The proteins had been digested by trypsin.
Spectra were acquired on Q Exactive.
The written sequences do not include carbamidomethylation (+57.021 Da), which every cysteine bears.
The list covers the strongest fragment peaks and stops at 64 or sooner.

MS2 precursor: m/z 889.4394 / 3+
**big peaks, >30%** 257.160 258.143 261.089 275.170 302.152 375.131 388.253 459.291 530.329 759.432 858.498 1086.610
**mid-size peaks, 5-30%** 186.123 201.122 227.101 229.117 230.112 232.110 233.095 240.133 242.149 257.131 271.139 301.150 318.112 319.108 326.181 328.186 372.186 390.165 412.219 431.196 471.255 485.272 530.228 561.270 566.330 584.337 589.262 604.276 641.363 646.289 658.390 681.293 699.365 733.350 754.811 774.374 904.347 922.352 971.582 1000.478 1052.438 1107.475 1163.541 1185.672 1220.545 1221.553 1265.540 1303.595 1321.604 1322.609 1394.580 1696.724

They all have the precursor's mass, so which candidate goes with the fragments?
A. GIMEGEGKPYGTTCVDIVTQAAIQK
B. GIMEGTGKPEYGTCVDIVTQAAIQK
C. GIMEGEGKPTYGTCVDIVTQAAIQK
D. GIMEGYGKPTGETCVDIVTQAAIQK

B, which is GIMEGTGKPEYGTCVDIVTQAAIQK. Ion types: b and y; matched: 14 for A, 19 for B, 16 for C and 14 for D.

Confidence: 99%
Explained peaks:
internal GK 186.123
internal VT 201.122
internal PE 227.101
internal DI 229.117
internal TQ 230.112
internal ME-CO 233.095
internal IQ 242.149
y2-H2O+ 257.160
y2-NH3+ 258.143
internal ME 261.089
internal QAA 271.139
y2+ 275.170
internal TQA 301.150
b3+ 302.152
internal MEG 318.112
internal GTC 319.108
internal VDI 328.186
internal TQAA 372.186
internal CVD 375.131
y3+ 388.253
internal PEY 390.165
internal GKPE 412.219
b4+ 431.196
y4+ 459.291
y5+ 530.329
a6+ 561.270
y11-H2O++ 584.337
b6+ 589.262
y6-NH3+ 641.363
b7+ 646.289
y6+ 658.390
y7+ 759.432
b8+ 774.374
y8+ 858.498
y9+ 971.582
b10+ 1000.478
y10+ 1086.610
b11+ 1163.541
y11+ 1185.672
b12+ 1220.545
b12+ M+1 1221.553
b13-H2O+ 1303.595
b13+ 1321.604
b13+ M+1 1322.609